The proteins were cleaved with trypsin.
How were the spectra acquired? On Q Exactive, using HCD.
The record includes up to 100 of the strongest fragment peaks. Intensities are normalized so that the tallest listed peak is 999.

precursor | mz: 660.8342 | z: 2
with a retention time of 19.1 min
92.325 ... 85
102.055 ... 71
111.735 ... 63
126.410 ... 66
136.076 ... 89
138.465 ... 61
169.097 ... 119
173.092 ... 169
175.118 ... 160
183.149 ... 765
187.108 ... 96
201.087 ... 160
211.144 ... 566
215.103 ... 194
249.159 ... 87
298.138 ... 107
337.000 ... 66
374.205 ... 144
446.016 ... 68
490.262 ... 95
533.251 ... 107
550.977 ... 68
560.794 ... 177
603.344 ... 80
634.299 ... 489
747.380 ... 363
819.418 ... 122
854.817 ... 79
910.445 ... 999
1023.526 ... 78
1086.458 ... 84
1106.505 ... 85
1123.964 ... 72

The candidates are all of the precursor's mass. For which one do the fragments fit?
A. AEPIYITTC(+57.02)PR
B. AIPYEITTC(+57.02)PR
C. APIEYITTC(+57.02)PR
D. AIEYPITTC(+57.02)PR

Select A (AEPIYITTC(+57.02)PR).

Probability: 0.99
Identified fragments: {"immonium E": 102.055, "immonium Y": 136.076, "a2+": 173.092, "y1+": 175.118, "internal PI-CO": 183.149, "b2+": 201.087, "internal PI": 211.144, "b3+": 298.138, "internal PIY": 374.205, "y4+": 533.251, "y9++": 560.794, "y5+": 634.299, "y6+": 747.380, "y7+": 910.445, "y8+": 1023.526}